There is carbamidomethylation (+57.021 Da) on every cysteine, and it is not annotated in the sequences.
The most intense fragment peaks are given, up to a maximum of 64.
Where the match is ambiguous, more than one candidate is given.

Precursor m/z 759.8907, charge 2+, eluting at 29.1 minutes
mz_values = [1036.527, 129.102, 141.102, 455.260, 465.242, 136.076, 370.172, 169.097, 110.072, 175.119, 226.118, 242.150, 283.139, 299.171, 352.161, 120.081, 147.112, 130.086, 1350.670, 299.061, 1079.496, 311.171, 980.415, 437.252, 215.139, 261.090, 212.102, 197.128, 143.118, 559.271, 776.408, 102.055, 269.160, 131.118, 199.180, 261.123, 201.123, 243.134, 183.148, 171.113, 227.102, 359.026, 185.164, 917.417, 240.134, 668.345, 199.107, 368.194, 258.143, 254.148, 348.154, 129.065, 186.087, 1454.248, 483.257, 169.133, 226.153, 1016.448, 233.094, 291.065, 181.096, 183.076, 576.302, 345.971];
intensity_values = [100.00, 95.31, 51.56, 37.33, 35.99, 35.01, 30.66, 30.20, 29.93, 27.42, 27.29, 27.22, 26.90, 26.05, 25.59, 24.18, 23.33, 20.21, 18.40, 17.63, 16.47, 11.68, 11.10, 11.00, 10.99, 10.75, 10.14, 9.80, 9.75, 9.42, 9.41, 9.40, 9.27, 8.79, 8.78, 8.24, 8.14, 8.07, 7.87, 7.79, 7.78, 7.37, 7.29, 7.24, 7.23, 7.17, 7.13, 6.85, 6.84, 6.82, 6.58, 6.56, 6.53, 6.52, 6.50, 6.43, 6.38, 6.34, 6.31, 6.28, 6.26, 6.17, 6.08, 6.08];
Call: PAGGSLPYSIQTAEK
How sure: confident, 99%
Modifications: none
Molecular formula: C67H107N17O23
Calculated mass: 1517.7726 Da
Precursor error: -3.8 ppm
Protein match: Tyrosyl-DNA phosphodiesterase 1 (TDP1, Q9NUW8)
Organism: Homo sapiens
Termini: one end was not made by the enzyme
Order taken from the database: P1-A2, P7-Y8, S9-I10, Q11-E14
Peak identities: y1 at 147.112; y5 at 576.302; y7 at 776.408; y9 at 1036.527; b2 at 169.097; b3 at 226.118; b4 at 283.139; b5 at 370.172; b6 at 483.257; y1-18 at 129.102; y1-17 at 130.086; y2-18 at 258.143; y5-17 at 559.271; b5-18 at 352.161; b6-18 at 465.242; a2 at 141.102; a6 at 455.260; int(AG) at 129.065; int(AGG) at 186.087; int(SL) at 201.123; int(IQ) at 242.150; int(PY) at 261.123; int(PYS) at 348.154; immonium E at 102.055; immonium Y at 136.076

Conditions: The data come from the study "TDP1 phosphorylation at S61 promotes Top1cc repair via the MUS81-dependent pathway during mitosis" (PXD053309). Taxon: Homo sapiens. Protease for the digest: trypsin. Acquisition details: instrument Q Exactive, fragmentation HCD.